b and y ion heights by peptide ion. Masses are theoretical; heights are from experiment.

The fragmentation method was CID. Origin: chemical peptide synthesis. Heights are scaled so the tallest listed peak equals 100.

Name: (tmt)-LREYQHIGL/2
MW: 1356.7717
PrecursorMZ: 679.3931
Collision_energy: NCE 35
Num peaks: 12
439.266 3 y4
460.264 6 b5++
499.355 2 b2
528.793 100 b6++
585.335 63 b7++
613.846 17 b8++
628.398 3 b3
730.388 2 y6
791.461 3 b4
919.520 14 b5
1015.532 1 y8
1056.579 9 b6

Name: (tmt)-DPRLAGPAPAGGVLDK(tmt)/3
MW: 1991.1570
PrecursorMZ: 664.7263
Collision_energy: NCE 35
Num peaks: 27
345.197 58 b1
376.276 22 y1
420.250 1 b6++
491.303 7 y2
493.298 7 y8++
504.295 7 b8++
552.822 3 b9++
577.343 1 y10++
588.340 6 b10++
604.387 14 y3
605.853 4 y11++
616.851 4 b11++
641.372 2 y12++
645.362 12 b12++
694.896 8 b13++
703.455 2 y4
711.435 1 b4
751.438 6 b14++
760.477 4 y5
808.952 29 b15++
817.498 9 y6
824.491 100 y15++
839.494 1 b6
888.535 3 y7
985.588 8 y8
1007.584 6 b8
1056.625 1 y9

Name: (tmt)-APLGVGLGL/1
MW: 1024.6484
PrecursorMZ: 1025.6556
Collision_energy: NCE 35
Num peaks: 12
301.207 7 b1
398.260 3 b2
458.297 2 y5
511.344 17 b3
515.319 4 y6
568.366 33 b4
628.403 1 y7
667.434 55 b5
724.456 42 b6
725.456 100 y8
837.540 80 b7
894.561 36 b8

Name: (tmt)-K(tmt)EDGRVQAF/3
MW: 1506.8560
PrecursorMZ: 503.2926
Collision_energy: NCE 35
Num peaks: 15
166.086 6 y1
237.123 3 y2
294.218 6 b1++
358.739 16 b2++
416.252 87 b3++
444.763 4 b4++
522.814 3 b5++
572.348 8 b6++
587.428 1 b1
620.352 2 y5
636.377 5 b7++
671.896 4 b8++
677.373 100 y6
792.400 7 y7
921.442 3 y8

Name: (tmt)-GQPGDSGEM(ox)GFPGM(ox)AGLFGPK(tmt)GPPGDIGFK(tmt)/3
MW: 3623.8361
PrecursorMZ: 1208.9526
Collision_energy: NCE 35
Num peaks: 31
415.250 20 b2
580.366 20 y3
684.351 100 b5
693.450 80 y4
785.971 20 y11++
814.482 60 y12++
888.016 20 y13++
957.448 20 b8
962.551 10 y7
973.069 20 y15++
1008.588 20 y16++
1059.604 30 y8
1104.483 10 b9
1116.625 40 y9
1159.143 80 y19++
1161.504 10 b10
1255.116 40 b21++
1261.188 10 y21++
1283.627 30 b22++
1308.573 70 b11
1334.705 10 y22++
1466.704 70 b26++
1471.253 80 y25++
1523.246 10 b27++
1570.936 20 y11
1605.804 60 y28++
1609.682 10 b14
1625.291 10 b29++
1627.957 30 y12
1775.026 10 y13
1997.893 10 b18

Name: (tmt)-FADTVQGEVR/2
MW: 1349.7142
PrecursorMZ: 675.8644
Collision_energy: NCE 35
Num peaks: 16
274.187 39 y2
377.239 16 b1
448.276 9 b2
460.251 4 y4
563.303 100 b3
588.310 5 y5
664.350 11 b4
687.378 4 y6
763.419 20 b5
788.426 98 y7
891.477 17 b6
903.453 14 y8
948.499 8 b7
974.490 24 y9
1077.541 63 b8
1176.610 13 b9

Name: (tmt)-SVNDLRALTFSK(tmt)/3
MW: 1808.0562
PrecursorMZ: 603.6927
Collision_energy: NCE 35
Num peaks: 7
457.766 1 b6++
463.308 1 y2
582.869 100 y8++
610.376 1 y3
645.341 38 b4
711.424 2 y4
895.545 2 y6

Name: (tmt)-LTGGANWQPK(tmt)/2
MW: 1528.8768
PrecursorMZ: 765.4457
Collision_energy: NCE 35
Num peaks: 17
343.254 11 b1
376.276 10 y1
444.302 6 b2
473.328 100 y2
501.323 5 b3
558.345 6 b4
601.387 10 y3
629.382 10 b5
743.425 27 b6
787.466 7 y4
901.509 15 y5
929.504 20 b7
972.546 3 y6
1029.568 13 y7
1057.563 68 b8
1086.589 11 y8
1187.637 18 y9

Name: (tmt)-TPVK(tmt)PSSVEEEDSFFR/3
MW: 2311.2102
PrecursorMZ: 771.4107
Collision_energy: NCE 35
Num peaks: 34
322.187 1 y2
331.218 23 b1
442.802 27 b4++
469.256 4 y3
491.328 1 b5++
527.339 5 b3
534.845 5 b6++
556.288 100 y4
578.361 11 b7++
579.259 2 y9++
627.895 10 b8++
671.315 13 y5
692.416 23 b9++
714.818 4 y12++
756.937 54 b10++
800.357 13 y6
821.459 22 b11++
878.972 82 b12++
884.597 8 b4
893.446 8 y13++
922.488 8 b13++
929.400 13 y7
942.981 2 y14++
981.650 4 b5
991.507 69 y15++
996.022 7 b14++
1058.443 11 y8
1068.682 7 b6
1069.557 33 b15++
1157.511 5 y9
1244.543 5 y10
1254.782 2 b8
1331.575 2 y11
1428.628 25 y12

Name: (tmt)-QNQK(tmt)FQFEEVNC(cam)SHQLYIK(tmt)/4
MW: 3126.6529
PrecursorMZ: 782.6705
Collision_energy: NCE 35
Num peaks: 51
326.715 1 y3++
344.213 2 y6+++
358.229 4 b1
376.276 38 y1
426.567 2 y8+++
464.582 1 y9+++
472.272 5 b2
479.298 10 b4++
489.360 37 y2
497.604 1 y10+++
515.816 11 y6++
540.619 3 y11+++
552.832 8 b5++
559.332 3 y7++
583.633 2 y12+++
600.330 4 b3
616.861 27 b6++
632.656 3 y13+++
639.347 4 y8++
652.423 88 y3
675.342 6 y14+++
690.395 19 b7++
696.369 6 y9++
745.705 5 b14+++
745.903 49 y10++
754.917 64 b8++
765.507 84 y4
788.392 95 b15+++
810.424 11 y11++
819.438 37 b9++
826.086 100 b16+++
843.451 4 y16+++
868.972 30 b10++
874.946 9 y12++
880.441 47 b17+++
886.137 4 y17+++
893.566 34 y5
918.135 22 b18+++
924.151 8 y18+++
925.994 35 b11++
948.480 8 y13++
957.588 3 b4
1006.009 23 b12++
1012.509 2 y14++
1030.625 6 y6
1049.525 45 b13++
1086.043 6 y15++
1104.657 13 b5
1117.657 9 y7
1238.626 2 b16++
1391.730 2 y9

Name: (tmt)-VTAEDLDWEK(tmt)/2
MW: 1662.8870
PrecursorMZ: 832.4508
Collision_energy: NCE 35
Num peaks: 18
329.239 12 b1
376.276 21 y1
430.286 7 b2
501.323 6 b3
505.318 8 y2
630.366 13 b4
691.398 100 y3
745.393 60 b5
806.425 12 y4
858.477 7 b6
919.509 45 y5
973.504 91 b7
1034.536 15 y6
1159.583 6 b8
1163.578 8 y7
1234.615 11 y8
1288.626 14 b9
1335.663 30 y9

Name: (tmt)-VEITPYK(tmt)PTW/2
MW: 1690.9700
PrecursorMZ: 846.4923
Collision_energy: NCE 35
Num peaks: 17
329.239 13 b1
403.198 4 y3
458.281 46 b2
571.365 32 b3
645.397 100 b7++
672.413 44 b4
693.924 2 b8++
744.447 35 b9++
760.456 11 y4
769.466 2 b5
923.519 5 y5
932.529 7 b6
1020.572 68 y6
1121.619 35 y7
1234.703 18 y8
1289.787 10 b7
1363.746 17 y9

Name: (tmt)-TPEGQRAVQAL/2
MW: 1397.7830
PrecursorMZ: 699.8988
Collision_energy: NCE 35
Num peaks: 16
331.198 34 y3
449.751 9 b6++
485.269 5 b7++
534.793 7 y10++
557.313 21 b3
598.833 27 b9++
614.335 3 b4
634.351 18 b10++
657.404 2 y6
742.393 5 b5
785.463 1 y7
842.484 29 y8
898.494 1 b6
971.527 2 y9
1068.580 100 y10
1196.658 1 b9